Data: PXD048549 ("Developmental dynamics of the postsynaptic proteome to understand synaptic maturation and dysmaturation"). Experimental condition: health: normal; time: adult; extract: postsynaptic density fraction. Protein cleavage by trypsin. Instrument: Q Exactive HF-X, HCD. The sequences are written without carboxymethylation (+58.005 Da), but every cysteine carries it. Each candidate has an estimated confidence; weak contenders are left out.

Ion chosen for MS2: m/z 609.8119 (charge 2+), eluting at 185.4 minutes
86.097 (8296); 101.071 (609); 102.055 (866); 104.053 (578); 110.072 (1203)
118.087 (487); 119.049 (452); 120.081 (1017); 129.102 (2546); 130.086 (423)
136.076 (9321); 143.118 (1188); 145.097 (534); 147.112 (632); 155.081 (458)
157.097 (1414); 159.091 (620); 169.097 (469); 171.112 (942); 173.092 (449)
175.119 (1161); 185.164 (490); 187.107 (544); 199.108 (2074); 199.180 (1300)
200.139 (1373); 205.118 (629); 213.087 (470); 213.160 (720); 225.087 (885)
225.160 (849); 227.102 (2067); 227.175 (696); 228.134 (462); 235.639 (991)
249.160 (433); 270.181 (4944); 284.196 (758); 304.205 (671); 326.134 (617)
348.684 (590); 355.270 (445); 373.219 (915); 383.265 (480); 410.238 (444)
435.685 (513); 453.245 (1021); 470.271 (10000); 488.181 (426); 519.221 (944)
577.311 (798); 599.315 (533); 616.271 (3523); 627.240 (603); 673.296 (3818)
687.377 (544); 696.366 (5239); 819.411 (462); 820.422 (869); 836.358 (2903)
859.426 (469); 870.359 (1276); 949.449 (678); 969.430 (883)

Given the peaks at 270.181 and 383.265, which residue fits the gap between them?
The separation is 113.084, consistent with leucine or isoleucine (L/I) at residue mass 113.084.

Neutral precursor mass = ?
With 1.00728 as the proton mass, (m/z − 1.00728) × 2 = 1217.609 Da.

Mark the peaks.
y1 +K at 147.112; y5 at 519.221; y6 +P at 616.271; y7 +G at 673.296; y8 +Y at 836.358; y9 +L at 949.449; b2 +GV at 157.097; b3 +L at 270.181; b4 +L at 383.265; y1-NH3 at 130.086; y2-NH3 at 187.107; a2 at 129.102; a4 at 355.270; int. GP at 155.081; int. VL-CO at 185.164; int. LL-CO at 199.180; int. VL at 213.160; int. LL at 227.175; immonium L/I at 86.097; immonium Y at 136.076

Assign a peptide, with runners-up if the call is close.
GVLLYGPPGCGK (0.99)

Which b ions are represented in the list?
b2, b3 and b4.